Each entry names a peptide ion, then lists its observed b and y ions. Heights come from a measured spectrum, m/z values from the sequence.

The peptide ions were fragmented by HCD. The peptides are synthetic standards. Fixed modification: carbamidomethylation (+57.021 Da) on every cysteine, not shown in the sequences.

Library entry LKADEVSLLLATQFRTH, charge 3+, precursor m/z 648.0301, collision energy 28
156.0768; 18 [y1]
242.1863; 33 [b2]
257.1244; 7 [y2]
280.6506; 2 [y4^2+]
313.2234; 8 [b3]
344.6799; 4 [y5^2+]
372.2003; 2 [b7^2+]
395.2037; 22 [y6^2+]
413.2256; 11 [y3]
428.2504; 5 [b4]
428.7424; 6 [b8^2+]
430.7223; 19 [y7^2+]
485.2844; 13 [b9^2+]
487.2643; 16 [y8^2+]
541.8264; 8 [b10^2+]
543.8063; 8 [y9^2+]
557.2930; 4 [b5]
560.2939; 35 [y4]
577.3450; 3 [b11^2+]
600.3484; 3 [y10^2+]
627.8688; 3 [b12^2+]
643.8644; 9 [y11^2+]
656.3614; 6 [b6]
688.3525; 31 [y5]
693.3986; 9 [y12^2+]
743.3934; 12 [b7]
757.9199; 9 [y13^2+]
789.4002; 58 [y6]
815.4334; 18 [y14^2+]
850.9520; 100 [y15^2+]
856.4775; 38 [b8]
860.4373; 66 [y7]
894.0067; 7 [b16^2+]
914.9995; 7 [y16^2+]
969.5615; 42 [b9]
973.5214; 35 [y8]
1082.6456; 8 [b10]
1086.6055; 11 [y9]
1153.6827; 5 [b11]
1199.6896; 2 [y10]
1286.7216; 3 [y11]

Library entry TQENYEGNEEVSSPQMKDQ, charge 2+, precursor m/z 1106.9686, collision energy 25
230.1135; 17 [b2]
359.1561; 14 [b3]
390.1983; 22 [y3]
473.1991; 14 [b4]
521.2388; 17 [y4]
636.2624; 18 [b5]
746.3502; 100 [y6]
765.3050; 12 [b6]
833.3822; 33 [y7]
920.4142; 77 [y8]
927.8942; 3 [y16^2+]
936.3694; 5 [b8]
992.4155; 13 [y17^2+]
1019.4826; 20 [y9]
1033.9340; 18 [b18^2+]
1065.4120; 5 [b9]
1148.5253; 13 [y10]
1194.4546; 11 [b10]
1277.5677; 11 [y11]
1293.5229; 22 [b11]
1380.5551; 8 [b12]
1448.6322; 20 [y13]
1467.5870; 10 [b13]
1577.6748; 14 [y14]

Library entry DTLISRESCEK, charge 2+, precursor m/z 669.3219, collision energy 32
147.1128; 67 [y1]
217.0819; 51 [b2]
330.1660; 37 [b3]
504.7426; 32 [y8^2+]
561.2846; 43 [y9^2+]
611.8085; 66 [y10^2+]
895.3938; 100 [y7]
1008.4778; 70 [y8]